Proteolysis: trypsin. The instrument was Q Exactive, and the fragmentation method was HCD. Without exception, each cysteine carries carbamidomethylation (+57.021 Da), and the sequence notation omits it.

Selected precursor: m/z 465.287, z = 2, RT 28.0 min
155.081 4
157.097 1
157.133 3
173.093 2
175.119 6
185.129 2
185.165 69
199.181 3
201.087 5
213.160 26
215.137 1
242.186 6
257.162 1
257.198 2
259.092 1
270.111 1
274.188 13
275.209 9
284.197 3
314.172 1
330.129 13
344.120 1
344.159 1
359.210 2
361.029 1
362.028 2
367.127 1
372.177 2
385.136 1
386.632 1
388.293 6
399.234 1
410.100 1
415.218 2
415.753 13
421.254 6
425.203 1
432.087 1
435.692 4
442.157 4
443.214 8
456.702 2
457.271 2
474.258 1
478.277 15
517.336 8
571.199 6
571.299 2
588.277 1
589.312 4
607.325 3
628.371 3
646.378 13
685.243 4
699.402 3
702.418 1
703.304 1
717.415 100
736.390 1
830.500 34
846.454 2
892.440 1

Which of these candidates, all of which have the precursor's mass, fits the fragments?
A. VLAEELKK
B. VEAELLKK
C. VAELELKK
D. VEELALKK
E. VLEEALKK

Result: A, VLAEELKK. b and y ions that find a matching peak: 10 for A, 4 for B, 5 for C, 4 for D and 7 for E.

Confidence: very strong
Fragment matches: internal-LA-CO at 157.133, internal-AE-CO at 173.093, internal-LA at 185.129, a2 at 185.165, internal-AE at 201.087, b2 at 213.160, internal-LK at 242.186, y2-H2O at 257.198, internal-EE at 259.092, y2 at 275.209, b3 at 284.197, internal-LAE at 314.172, internal-AEE at 330.129, y6++ at 359.210, internal-EEL at 372.177, y3 at 388.293, y7++ at 415.753, internal-LAEE at 443.214, y4 at 517.336, y5-H2O at 628.371, y5 at 646.378, y6-H2O at 699.402, y6 at 717.415, y7 at 830.500